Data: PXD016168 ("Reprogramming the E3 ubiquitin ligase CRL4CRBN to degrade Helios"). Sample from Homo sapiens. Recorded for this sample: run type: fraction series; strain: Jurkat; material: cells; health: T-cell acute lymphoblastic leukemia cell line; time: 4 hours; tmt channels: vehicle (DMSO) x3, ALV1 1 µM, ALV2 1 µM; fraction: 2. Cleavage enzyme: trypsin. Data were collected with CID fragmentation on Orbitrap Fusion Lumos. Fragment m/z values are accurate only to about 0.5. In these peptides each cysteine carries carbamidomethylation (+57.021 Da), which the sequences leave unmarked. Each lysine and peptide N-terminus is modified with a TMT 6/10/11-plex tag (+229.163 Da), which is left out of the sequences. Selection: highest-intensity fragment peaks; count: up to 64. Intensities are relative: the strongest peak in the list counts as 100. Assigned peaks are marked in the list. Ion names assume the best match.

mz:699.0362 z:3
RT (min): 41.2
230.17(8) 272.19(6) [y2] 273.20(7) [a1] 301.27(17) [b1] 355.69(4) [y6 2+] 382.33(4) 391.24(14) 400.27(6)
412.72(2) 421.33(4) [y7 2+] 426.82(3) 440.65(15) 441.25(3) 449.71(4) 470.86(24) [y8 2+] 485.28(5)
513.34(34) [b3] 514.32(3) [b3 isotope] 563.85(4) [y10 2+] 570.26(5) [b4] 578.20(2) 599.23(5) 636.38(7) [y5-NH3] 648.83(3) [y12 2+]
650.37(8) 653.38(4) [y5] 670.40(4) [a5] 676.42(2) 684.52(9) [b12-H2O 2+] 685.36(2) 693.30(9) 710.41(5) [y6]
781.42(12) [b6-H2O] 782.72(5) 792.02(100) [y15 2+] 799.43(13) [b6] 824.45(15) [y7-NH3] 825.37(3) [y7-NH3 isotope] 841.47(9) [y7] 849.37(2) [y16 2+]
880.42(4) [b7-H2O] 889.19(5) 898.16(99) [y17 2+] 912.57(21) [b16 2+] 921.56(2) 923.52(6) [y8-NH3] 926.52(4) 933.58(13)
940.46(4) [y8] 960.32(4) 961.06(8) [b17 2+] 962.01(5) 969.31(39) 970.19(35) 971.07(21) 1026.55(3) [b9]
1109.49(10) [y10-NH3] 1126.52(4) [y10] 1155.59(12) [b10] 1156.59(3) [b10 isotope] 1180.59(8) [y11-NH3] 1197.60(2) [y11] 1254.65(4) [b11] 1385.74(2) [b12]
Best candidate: APDGQTVAGEVMGPQRPR
Match probability: 99%
Could also be: none
PTMs: only the fixed ones; Molecular formula: C85[13C]4H148N27[15N]O28S; Calculated monoisotopic mass: 2094.0843 Da; From protein: WD repeat-containing protein 44 (WDR44, Q5JSH3); Location: 324-341; Neutral mass: 2094.087 Da; Stretches of unproven order: Q5-T6, P14-R16